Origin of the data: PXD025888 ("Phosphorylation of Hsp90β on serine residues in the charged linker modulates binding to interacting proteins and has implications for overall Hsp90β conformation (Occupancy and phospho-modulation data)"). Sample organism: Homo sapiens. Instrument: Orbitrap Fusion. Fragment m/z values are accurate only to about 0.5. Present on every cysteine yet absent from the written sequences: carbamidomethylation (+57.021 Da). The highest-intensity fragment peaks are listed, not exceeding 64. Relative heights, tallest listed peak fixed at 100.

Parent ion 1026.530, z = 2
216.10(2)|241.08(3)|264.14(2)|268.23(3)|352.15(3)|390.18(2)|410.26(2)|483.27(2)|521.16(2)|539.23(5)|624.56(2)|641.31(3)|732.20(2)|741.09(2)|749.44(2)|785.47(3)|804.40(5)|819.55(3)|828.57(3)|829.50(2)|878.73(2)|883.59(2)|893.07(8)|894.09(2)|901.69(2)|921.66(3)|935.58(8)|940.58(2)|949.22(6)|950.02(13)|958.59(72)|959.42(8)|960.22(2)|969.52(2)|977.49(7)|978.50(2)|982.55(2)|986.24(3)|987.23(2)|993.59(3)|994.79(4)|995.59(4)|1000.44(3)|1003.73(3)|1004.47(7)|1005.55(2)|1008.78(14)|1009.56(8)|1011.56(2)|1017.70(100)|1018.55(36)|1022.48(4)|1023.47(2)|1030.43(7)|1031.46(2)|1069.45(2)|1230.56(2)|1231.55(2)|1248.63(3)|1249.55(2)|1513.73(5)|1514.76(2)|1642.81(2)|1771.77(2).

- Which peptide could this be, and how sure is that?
  NR[Label:13C(6)15N(4)]EELGFR[Label:13C(6)15N(4)]PEYSASQLK[Label:13C(6)15N(2)]
Estimated confidence: near certain, 99%
Not ruled out: none found

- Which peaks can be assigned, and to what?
  1017.70: p-H2O++, 893.07: b15++, 1004.47: b8-H2O, 1030.43: y9, 539.23: b4, 804.40: y7, 1513.73: y13, 1022.48: b8, 268.23: y2, 641.31: y6, 1248.63: b10, 483.27: y4, 264.14: b2-NH3, 1230.56: b10-H2O, 1771.77: y15, 1031.46: y9 isotope, 1023.47: b8 isotope, 410.26: b3, 1249.55: b10 isotope, 969.52: y16++, 521.16: b4-H2O, 1514.76: y13 isotope, 1642.81: y14

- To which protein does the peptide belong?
  Poly [ADP-ribose] polymerase 1 (PARP1, P09874), residues 166 to 182.

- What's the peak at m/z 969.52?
  That's y16++ at m/z 969.52, in other words the last 16 residues (REELGFRPEYSASQLK), charge 2+.

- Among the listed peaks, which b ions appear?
  b3, b4, b8, b10 and b15.

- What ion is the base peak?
  The peak at m/z 1017.70 is assigned to p-H2O++, which represents the whole peptide after loss of water.